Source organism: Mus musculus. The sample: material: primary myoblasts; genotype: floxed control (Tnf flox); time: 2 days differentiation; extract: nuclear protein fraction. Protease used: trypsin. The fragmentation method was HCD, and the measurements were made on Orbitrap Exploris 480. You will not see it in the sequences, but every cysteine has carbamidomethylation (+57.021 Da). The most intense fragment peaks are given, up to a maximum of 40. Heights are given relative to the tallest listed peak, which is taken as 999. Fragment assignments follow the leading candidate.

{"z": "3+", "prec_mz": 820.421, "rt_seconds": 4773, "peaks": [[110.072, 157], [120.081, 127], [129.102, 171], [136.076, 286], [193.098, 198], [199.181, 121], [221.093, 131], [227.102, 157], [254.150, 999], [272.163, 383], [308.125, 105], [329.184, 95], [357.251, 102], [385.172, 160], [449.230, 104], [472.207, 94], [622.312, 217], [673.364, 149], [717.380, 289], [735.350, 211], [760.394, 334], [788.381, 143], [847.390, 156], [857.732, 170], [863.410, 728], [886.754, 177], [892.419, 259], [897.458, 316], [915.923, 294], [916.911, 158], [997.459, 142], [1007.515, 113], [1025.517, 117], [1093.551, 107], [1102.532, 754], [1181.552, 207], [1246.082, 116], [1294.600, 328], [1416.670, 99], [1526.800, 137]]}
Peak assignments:
717.380 y7
1526.800 y14
1007.515 y18(2+)
129.102 y1-H2O
Best match: SSTGLMDIKPVGWEQIGGLEDVK (60%)
Neutral mass: 2458.241 Da
Apparently also in the isolation window: GTLIGYSPEGTPLYHFMGDAFQHSSQSVPR (4+, m/z 820.65): b3 272.163, y6 673.364, y7 760.394, y8 897.458, y9 1025.517